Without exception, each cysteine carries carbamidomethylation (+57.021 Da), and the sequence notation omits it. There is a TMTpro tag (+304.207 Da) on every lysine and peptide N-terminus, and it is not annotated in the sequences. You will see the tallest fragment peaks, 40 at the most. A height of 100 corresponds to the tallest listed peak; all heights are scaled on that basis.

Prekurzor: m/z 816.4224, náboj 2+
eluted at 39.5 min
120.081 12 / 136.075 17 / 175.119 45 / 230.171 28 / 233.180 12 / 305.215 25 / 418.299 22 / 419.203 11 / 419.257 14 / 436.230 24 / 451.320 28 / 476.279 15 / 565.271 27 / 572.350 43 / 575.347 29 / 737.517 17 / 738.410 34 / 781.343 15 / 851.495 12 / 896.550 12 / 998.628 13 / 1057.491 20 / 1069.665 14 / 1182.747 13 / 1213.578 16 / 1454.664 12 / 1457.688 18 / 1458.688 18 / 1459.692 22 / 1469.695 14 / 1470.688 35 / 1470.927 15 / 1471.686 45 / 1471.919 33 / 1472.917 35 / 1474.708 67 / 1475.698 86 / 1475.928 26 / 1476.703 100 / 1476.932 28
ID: NGVYISEENFR
Probability: 0.99
PTMs: only the fixed ones
Intensity explained: 29%
Bonds covered: 8 of 10
From protein: Kinesin-like protein KIF11 (KIF11, P52732)
Neutral mass: 1630.830 Da
Ion assignments:
  175.119 y(1)
  436.230 y(3)
  565.271 y(4)
  781.343 y(6)
  1057.491 y(8)
  1213.578 y(10)
  419.257 b(1)
  476.279 b(2)
  575.347 b(3)
  738.410 b(4)
  851.495 b(5)
  419.203 y(3)-NH3
  120.081 Imm-F
  136.075 Imm-Y
  305.215 tag ion

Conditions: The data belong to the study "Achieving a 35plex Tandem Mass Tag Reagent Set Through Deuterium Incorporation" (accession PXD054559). The sample was prepared from Homo sapiens. Sample conditions: material: cells. The protease used was trypsin. The spectra were recorded with HCD fragmentation.